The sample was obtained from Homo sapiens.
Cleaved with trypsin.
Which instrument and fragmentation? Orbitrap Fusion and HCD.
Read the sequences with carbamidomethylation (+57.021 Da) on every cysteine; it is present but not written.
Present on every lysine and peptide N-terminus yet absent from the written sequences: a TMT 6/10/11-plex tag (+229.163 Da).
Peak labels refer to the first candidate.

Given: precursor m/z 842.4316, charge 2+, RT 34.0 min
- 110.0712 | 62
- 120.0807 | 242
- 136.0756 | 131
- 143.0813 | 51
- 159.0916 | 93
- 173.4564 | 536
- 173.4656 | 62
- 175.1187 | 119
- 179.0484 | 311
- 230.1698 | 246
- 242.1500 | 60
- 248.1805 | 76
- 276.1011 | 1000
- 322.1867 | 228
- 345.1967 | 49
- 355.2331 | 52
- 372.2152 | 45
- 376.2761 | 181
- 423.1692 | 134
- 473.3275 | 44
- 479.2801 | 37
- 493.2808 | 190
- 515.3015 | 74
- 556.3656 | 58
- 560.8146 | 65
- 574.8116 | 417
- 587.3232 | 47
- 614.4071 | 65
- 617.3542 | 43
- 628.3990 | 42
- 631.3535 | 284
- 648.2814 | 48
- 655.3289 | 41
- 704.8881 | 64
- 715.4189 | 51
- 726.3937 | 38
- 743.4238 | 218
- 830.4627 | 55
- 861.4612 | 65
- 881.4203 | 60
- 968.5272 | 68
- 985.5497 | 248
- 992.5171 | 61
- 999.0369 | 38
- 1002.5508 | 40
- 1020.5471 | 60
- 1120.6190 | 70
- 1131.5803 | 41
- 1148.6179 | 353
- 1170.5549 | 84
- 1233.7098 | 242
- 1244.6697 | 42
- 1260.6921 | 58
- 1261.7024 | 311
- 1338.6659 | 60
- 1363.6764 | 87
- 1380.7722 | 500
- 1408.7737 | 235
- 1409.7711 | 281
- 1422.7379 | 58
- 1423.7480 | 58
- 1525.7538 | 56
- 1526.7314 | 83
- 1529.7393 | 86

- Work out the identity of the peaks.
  {"179.0484": "y1 +C", "276.1011": "y2 +P", "423.1692": "y3 +F", "628.3990": "b3 +RLE", "743.4238": "b4 +D", "985.5497": "b6 +LE", "493.2808": "b6(2+)", "1148.6179": "b7 +Y", "574.8116": "b7(2+)", "1261.7024": "b8 +L", "631.3535": "b8(2+)", "1408.7737": "b9 +F", "704.8881": "b9(2+)", "726.3937": "b4-NH3", "968.5272": "b6-NH3", "1131.5803": "b7-NH3", "1244.6697": "b8-NH3", "1120.6190": "a7", "1233.7098": "a8", "1380.7722": "a9", "120.0807": "immonium F", "136.0756": "immonium Y", "230.1698": "intact tag", "1409.7711": "b9 isotope"}

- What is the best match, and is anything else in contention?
  RLEDLEYLFPC
Match confidence: secure, 99%
Lower-ranked matches: none in contention

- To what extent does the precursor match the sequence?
  The error is -3.2 ppm relative to the theoretical m/z of 842.4343.

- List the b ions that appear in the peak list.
  b3, b4, b6, b7, b8 and b9.

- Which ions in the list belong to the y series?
  y1, y2 and y3.